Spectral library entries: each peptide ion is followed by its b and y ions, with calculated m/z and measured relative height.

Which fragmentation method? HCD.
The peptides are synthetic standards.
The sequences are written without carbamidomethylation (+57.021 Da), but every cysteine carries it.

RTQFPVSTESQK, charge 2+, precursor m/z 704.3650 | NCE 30
147.113 58 y1
275.171 27 y2
362.203 80 y3
365.206 12 b6++
386.215 15 b3
408.722 2 b7++
491.246 15 y4
523.767 7 b9++
533.283 78 b4
567.283 9 b10++
592.294 18 y5
630.336 4 b5
631.312 2 b11++
679.326 36 y6
729.404 86 b6
778.394 2 y7
816.436 40 b7
875.447 35 y8
917.484 36 b8
1022.515 5 y9
1046.526 100 b9
1133.559 60 b10
1150.574 5 y10
1251.622 5 y11
1261.617 56 b11

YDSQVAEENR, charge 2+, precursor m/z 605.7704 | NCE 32
175.119 6 y1
279.098 50 b2
289.162 19 y2
366.130 10 b3
418.204 17 y3
494.188 9 b4
547.247 25 y4
593.257 4 b5
618.284 100 y5
717.353 54 y6
845.411 10 y7
932.443 28 y8
1047.470 12 y9

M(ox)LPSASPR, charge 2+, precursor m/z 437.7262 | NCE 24
261.127 17 b2
307.666 25 y6++
359.204 1 y3
430.241 2 y4
517.273 5 y5
614.326 100 y6
727.410 1 y7

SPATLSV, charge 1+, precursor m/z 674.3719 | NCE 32
185.092 36 b2
205.118 24 y2
256.129 54 b3
357.177 100 b4
470.261 36 b5
557.293 23 b6
587.340 11 y6